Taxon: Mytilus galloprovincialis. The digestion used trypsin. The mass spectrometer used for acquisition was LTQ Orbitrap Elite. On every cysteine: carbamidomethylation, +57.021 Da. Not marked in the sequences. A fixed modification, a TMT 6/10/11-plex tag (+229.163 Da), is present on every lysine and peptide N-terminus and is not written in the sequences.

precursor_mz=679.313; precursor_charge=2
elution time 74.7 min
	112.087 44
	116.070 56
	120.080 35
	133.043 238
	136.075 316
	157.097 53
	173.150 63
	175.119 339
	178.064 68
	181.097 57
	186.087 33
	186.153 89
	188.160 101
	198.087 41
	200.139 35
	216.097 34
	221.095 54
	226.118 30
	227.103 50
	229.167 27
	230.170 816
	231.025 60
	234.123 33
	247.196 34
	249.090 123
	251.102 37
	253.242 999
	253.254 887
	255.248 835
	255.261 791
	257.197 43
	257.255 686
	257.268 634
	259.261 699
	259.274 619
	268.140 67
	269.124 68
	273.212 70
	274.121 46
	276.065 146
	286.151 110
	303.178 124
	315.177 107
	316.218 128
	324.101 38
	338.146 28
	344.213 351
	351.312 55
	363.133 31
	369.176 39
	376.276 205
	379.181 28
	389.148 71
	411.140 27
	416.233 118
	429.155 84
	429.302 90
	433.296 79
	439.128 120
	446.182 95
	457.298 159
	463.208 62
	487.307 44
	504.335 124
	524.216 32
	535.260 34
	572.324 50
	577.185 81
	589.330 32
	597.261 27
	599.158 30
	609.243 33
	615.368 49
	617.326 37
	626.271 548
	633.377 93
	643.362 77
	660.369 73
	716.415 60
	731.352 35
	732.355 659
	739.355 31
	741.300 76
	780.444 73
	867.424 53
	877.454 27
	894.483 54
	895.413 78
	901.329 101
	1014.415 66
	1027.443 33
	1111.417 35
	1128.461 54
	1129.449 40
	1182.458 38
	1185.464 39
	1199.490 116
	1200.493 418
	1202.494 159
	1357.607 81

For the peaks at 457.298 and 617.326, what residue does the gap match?
Peak-to-peak difference 160.028; matches cysteine (C) with carbamidomethylation, residue mass 160.031.

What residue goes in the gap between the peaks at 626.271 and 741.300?
The match is aspartate (D): gap 115.029, residue mass 115.027.

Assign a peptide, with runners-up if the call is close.
NLCDYCQR [0.99]

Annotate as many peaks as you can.
y1 175.119 | y2 303.178 | y3 463.208 | y4 626.271 | y5 741.300 | y6 901.329 | y7 1014.415 | b1 344.213 | b2 457.298 | b3 617.326 | b4 732.355 | b5 895.413 | y2-NH3 286.151 | y3-NH3 446.182 | y4-NH3 609.243 | a1 316.218 | a2 429.302 | a3 589.330 | a5 867.424 | int LCD 389.148 | int CDY 439.128 | int CDYC 599.158 | immonium R-NH3 112.087 | immonium C(cam) 133.043 | immonium Y 136.075 | whole tag 230.170

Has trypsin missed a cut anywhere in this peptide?
There are none.

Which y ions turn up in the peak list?
y1, y2, y3, y4, y5, y6 and y7.

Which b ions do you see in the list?
b1, b2, b3, b4 and b5.